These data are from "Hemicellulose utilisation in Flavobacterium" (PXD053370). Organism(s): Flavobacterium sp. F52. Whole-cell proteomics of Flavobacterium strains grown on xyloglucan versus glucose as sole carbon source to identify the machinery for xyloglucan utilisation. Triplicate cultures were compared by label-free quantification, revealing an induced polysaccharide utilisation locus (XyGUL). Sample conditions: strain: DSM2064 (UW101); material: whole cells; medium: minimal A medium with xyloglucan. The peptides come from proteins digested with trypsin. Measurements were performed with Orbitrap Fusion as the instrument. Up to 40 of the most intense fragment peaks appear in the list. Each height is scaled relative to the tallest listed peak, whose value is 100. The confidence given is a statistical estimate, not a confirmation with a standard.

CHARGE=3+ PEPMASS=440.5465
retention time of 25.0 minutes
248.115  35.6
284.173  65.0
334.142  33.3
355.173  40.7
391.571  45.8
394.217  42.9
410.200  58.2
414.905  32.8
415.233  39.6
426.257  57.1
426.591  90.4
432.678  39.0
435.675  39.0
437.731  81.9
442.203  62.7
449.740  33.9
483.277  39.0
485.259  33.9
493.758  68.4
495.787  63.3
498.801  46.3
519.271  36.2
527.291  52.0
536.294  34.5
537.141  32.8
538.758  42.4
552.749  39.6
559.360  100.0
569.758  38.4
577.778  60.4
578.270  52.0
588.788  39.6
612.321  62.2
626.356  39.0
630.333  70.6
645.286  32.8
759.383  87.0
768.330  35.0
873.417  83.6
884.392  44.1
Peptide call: FGELNEFAQHK, probability 90%
PTMs: none | Molecular formula: C60H86N16O18 | Theoretical neutral mass: 1318.6306 Da | Bonds covered: 6 of 10 | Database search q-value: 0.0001 | Measured neutral mass: 1318.618 Da | Order not fixed by the main ion series: F1-E3, A8-Q9, H10-K11
Assigned peaks: 284.173 -> y2, 483.277 -> y4, 630.333 -> y5, 759.383 -> y6, 873.417 -> y7, 493.758 -> y8^2, 334.142 -> b3, 577.778 -> y10-H2O^2, 578.270 -> b10-H2O^2